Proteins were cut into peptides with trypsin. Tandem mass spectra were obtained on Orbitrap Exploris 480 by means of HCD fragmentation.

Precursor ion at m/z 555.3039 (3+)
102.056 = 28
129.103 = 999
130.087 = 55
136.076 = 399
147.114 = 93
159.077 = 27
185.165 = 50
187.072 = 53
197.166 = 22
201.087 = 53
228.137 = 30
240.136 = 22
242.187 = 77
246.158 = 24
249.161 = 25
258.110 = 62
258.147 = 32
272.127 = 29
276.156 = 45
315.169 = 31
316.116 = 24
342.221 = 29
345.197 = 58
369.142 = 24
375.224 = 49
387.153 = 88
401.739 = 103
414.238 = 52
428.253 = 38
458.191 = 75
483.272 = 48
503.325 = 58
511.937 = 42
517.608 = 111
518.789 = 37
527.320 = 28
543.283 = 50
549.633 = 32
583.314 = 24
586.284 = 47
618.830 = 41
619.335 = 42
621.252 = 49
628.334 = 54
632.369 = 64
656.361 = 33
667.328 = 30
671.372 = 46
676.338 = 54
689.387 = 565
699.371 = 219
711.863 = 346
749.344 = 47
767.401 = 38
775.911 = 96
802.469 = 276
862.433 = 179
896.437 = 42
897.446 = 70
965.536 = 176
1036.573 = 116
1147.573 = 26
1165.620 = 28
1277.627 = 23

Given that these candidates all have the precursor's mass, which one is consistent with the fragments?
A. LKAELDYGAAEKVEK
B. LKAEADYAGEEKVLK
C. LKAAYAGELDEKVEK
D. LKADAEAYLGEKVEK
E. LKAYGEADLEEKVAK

D fits best. Totals of matched b and y ions: 9 for A, 11 for B, 9 for C, 24 for D and 5 for E.

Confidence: confident
Fragment matches: 102.056 immonium E, 129.103 y_1-H2O+, 130.087 y_1-NH3+, 136.076 immonium Y, 147.114 y_1+, 159.077 internal AD-CO, 187.072 internal AD, 201.087 internal AE, 242.187 b_2+, 258.110 internal ADA, 258.147 y_2-H2O+, 272.127 internal AEA, 276.156 y_2+, 315.169 internal KAD, 316.116 internal DAE, 345.197 y_6++, 375.224 y_3+, 387.153 internal ADAE, 401.739 y_7++, 414.238 internal GEKV, 428.253 b_4+, 483.272 y_8++, 503.325 y_4+, 517.608 y_14+++, 518.789 y_9++, 549.633 precursor-NH3+++, 583.314 y_10++, 618.830 y_11++, 619.335 y_11++ iso1, 628.334 b_6+, 632.369 y_5+, 671.372 y_6-H2O+, 676.338 y_12++, 689.387 y_6+, 699.371 b_7+, 711.863 y_13++, 767.401 y_14-NH3++, 775.911 y_14++, 802.469 y_7+, 862.433 b_8+, 965.536 y_8+, 1036.573 y_9+, 1165.620 y_10+